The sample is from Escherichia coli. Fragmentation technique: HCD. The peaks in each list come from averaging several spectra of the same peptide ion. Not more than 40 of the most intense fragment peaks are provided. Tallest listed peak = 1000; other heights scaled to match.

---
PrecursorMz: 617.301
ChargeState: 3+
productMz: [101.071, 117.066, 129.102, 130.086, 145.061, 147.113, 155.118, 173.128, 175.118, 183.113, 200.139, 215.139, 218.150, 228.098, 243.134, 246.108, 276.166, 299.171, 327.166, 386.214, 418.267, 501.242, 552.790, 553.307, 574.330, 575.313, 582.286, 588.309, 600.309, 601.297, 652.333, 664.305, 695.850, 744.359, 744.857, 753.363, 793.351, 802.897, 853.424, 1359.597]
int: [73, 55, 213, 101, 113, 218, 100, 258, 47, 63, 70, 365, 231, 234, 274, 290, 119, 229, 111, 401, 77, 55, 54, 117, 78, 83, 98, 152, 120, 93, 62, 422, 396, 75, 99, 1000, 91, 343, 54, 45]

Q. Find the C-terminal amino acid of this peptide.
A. Residue: lysine (K).

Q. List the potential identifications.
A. SGTVDSQAQSDRAESIAK [very strong]

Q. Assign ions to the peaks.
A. imm(Q) at 101.07, a2 at 117.07, y1-H2O at 129.10, y1-NH3 at 130.09, b2 at 145.06, y1 at 147.11, y2-H2O at 200.14, y2 at 218.15, b3-H2O at 228.10, b3 at 246.11, b4-H2O at 327.17, y4 at 418.27, y10²⁺ at 552.79, y11²⁺ at 588.31, y12²⁺ at 652.33, y13²⁺ at 695.85, y14-H2O²⁺ at 744.36, y14-NH3²⁺ at 744.86, y14²⁺ at 753.36, y15²⁺ at 802.90, y16²⁺ at 853.42

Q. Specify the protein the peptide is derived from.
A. Osmotically-inducible protein Y (osmY, P0AFH8), residues 169 to 186.

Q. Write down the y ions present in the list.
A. y1, y2, y4, y10, y11, y12, y13, y14, y15 and y16.